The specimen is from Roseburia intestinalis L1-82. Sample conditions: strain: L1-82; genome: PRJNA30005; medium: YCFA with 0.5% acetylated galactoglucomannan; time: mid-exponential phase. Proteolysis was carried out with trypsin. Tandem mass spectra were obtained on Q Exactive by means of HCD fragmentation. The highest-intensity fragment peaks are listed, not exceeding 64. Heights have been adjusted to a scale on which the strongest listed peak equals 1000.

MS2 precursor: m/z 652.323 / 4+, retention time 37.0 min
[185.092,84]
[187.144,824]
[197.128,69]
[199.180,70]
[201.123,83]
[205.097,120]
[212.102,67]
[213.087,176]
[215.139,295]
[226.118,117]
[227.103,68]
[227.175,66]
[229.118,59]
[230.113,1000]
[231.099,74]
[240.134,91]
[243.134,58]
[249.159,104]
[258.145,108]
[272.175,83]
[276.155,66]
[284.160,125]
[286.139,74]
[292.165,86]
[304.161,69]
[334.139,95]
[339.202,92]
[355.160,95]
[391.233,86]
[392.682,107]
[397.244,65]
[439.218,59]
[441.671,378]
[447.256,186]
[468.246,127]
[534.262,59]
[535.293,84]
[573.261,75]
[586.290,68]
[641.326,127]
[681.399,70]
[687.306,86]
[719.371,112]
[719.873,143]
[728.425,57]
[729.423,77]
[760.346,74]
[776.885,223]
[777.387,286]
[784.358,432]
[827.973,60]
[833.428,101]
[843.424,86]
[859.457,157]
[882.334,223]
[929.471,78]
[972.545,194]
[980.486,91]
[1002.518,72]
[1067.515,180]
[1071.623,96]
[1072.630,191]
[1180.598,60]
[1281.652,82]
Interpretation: TIFGETEYLDGVTISHKEFYEK
ID confidence: very strong, 99%
Modified residues: none | Formula: C120H176N26O39 | Monoisotopic mass: 2605.2588 Da | Share of listed intensity explained: 37% | Bonds covered: 12 of 21 | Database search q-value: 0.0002 | Neutral mass: 2605.263 Da | Order not fixed by the main ion series: T1-I2, F3-Y8, G11-V12, K17-E18, E21-K22
Ions assigned: 187.14 = a2, 197.13 = b2-H2O, 215.14 = b2, 258.15 = y2-H2O, 276.16 = y2, 286.14 = int. LDG, 334.14 = int. FGE, 439.22 = y3, 534.26 = y8++, 586.29 = y4, 641.33 = y10++, 719.37 = y12++, 719.87 = y12++ M+1, 760.35 = b7-H2O, 776.89 = y13++, 777.39 = y13++ M+1, 833.43 = y14++, 843.42 = y6, 980.49 = y7, 1067.52 = y8, 1180.60 = y9, 1281.65 = y10